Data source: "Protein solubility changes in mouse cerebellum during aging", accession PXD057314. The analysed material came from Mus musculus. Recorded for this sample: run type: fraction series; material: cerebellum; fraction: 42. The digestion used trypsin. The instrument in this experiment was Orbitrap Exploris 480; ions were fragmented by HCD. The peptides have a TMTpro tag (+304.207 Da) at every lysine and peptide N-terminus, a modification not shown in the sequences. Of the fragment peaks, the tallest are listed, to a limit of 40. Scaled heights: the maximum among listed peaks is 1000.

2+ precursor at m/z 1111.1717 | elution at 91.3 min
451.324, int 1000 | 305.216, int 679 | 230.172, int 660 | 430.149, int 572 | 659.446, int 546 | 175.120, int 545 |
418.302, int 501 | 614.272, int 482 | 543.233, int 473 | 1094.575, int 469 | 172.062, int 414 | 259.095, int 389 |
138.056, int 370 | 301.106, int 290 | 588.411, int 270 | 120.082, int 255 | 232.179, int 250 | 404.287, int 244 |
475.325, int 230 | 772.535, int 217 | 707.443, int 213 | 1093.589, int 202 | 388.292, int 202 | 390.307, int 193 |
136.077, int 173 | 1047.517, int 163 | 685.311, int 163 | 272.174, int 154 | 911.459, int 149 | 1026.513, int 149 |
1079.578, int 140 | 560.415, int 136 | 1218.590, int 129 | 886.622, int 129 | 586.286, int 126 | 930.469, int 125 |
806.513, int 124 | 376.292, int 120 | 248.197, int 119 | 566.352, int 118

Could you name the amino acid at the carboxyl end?
Lysine, symbol K.

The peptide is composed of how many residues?
A total of 16 residues.

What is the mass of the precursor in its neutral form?
The expression (m/z − 1.00728) × 2 evaluates to 2220.329 Da.

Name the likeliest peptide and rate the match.
LGIAILNGGNSTVQQK
How sure: 0.99

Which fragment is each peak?
ion	m/z
tag ion	305.216
a1	390.307
b1	418.302
y1	451.324
b2	475.325
a3	560.415
b3	588.411
b4	659.446
y3	707.443
b5	772.535
y4	806.513

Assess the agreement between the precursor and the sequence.
A theoretical m/z of 1111.1616 puts the error at +9.1 ppm.

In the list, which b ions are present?
b1, b2, b3, b4 and b5.

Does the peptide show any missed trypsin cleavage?
No missed cleavages.

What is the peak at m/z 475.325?
m/z 475.325 represents b2, namely the first 2 residues (LG), charge 1+.